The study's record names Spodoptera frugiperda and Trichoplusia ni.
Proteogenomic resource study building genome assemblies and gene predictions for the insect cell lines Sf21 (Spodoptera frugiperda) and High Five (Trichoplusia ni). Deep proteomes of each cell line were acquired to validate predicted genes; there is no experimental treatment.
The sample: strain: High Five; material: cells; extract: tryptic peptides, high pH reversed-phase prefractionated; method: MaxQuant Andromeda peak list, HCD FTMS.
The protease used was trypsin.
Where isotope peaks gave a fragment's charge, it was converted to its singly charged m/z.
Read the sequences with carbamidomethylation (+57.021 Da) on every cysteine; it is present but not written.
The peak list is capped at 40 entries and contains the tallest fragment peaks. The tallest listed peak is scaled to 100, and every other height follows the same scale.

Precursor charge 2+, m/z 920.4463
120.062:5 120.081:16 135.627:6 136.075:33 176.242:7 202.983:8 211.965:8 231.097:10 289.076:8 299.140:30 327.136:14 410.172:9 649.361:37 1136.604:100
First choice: YYTEFPIYNPYLEK
Reliability: 60%
Alternatives: something else, 40%
Precursor neutral mass: 1838.878 Da
Annotation: 120.081 is Imm-F | 136.075 is Imm-Y | 231.097 is internal TE | 299.140 is a2 | 327.136 is b2 | 410.172 is b3-H2O | 649.361 is y5 | 1136.604 is y9